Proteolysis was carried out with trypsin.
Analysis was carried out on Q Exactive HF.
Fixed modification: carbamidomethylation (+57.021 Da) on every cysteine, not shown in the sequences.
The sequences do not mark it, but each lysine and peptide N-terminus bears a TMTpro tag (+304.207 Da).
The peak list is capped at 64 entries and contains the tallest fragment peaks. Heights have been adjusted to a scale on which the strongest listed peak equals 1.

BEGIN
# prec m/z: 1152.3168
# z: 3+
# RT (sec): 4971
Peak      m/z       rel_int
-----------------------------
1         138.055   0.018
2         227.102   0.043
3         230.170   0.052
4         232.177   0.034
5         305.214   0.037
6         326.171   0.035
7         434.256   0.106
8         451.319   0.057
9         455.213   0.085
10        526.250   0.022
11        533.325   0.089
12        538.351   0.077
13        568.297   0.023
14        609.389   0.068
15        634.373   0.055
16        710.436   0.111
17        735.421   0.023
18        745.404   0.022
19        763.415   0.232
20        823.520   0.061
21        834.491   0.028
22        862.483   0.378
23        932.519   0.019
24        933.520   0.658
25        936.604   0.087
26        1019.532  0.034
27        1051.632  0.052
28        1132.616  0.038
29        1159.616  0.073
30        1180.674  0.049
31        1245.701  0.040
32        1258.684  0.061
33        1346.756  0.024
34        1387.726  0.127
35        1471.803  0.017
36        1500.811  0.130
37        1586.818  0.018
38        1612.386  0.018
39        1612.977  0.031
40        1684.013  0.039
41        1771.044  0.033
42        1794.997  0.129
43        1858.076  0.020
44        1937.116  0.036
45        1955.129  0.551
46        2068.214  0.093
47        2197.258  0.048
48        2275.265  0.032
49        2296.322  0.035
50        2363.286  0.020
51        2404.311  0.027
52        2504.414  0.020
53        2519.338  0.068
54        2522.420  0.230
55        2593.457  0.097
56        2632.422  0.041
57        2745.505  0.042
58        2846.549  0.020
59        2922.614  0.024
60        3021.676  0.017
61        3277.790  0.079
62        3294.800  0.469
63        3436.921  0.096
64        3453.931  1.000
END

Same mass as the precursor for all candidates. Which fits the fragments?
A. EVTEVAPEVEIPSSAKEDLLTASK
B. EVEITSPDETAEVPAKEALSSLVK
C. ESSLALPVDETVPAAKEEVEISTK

The answer is A. Match counts for b and y ions: 37 for A, 5 for B and 3 for C.

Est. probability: 0.99
Explained peaks: 227.10 internal PE, 305.21 whole tag, 326.17 internal PEV, 434.26 b(1)+, 451.32 y(1)+, 455.21 internal PEVE, 533.33 b(2)+, 538.35 y(2)+, 568.30 internal PEVEI, 609.39 y(3)+, 634.37 b(3)+, 710.44 y(4)+, 735.42 a(4)+, 745.40 b(4)-H2O+, 763.42 b(4)+, 823.52 y(5)+, 834.49 a(5)+, 862.48 b(5)+, 933.52 b(6)+, 936.60 y(6)+, 1051.63 y(7)+, 1159.62 b(8)+, 1180.67 y(8)+, 1258.68 b(9)+, 1346.76 y(20)++, 1387.73 b(10)+, 1500.81 b(11)+, 1612.98 y(9)+, 1684.01 y(10)+, 1771.04 y(11)+, 1858.08 y(12)+, 1937.12 y(13)-H2O+, 1955.13 y(13)+, 2068.21 y(14)+, 2197.26 y(15)+, 2275.27 b(16)+, 2296.32 y(16)+, 2404.31 b(17)+, 2504.41 y(18)-H2O+, 2519.34 b(18)+, 2522.42 y(18)+, 2593.46 y(19)+, 2632.42 b(19)+, 2745.51 b(20)+, 2846.55 b(21)+, 2922.61 y(22)+, 3021.68 y(23)+